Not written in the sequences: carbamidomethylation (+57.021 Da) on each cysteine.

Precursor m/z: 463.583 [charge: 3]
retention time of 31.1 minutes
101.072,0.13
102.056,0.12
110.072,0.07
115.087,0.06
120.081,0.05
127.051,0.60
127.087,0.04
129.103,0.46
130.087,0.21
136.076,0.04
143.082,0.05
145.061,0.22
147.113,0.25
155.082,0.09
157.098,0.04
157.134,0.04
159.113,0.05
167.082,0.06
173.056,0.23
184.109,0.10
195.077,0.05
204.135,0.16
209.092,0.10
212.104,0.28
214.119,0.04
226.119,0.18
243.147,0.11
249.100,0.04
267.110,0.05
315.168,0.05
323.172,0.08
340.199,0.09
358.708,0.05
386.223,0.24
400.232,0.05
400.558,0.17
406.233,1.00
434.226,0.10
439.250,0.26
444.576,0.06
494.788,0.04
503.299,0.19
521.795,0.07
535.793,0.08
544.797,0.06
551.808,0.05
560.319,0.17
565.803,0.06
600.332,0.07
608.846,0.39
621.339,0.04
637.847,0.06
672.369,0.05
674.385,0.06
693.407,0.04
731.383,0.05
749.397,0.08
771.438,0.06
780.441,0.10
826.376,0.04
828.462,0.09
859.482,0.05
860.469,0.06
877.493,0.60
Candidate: GDPNKPSGFRSVK
Conf.: 99%
Molecular formula: C60H97N19O19; Calculated monoisotopic mass: 1387.7208 Da; Intensity explained: 53%; Bonds covered: 8 of 12; Protein: PDZ and LIM domain protein 1 (PDLIM1, O00151); Protein's organism: Homo sapiens
Assignments: 120.081 = imm(F) | 129.103 = y1-18 | 130.087 = y1-17 | 145.061 = a2 | 147.113 = y1 | 173.056 = b2 | 340.199 = PNK internal | 406.233 = y11^3 | 439.250 = y8^2 | 444.576 = y12^3 | 494.788 = y9-17^2 | 503.299 = y9^2 | 551.808 = y10-17^2 | 560.319 = y10^2 | 600.332 = y11-17^2 | 608.846 = y11^2 | 693.407 = y6 | 780.441 = y7 | 859.482 = y8-18 | 860.469 = y8-17 | 877.493 = y8

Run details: This one is from Homo sapiens. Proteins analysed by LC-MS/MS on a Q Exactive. Sample details: method: Q Exactive, LC-MS/MS. Protease used: trypsin. Fragmentation = HCD.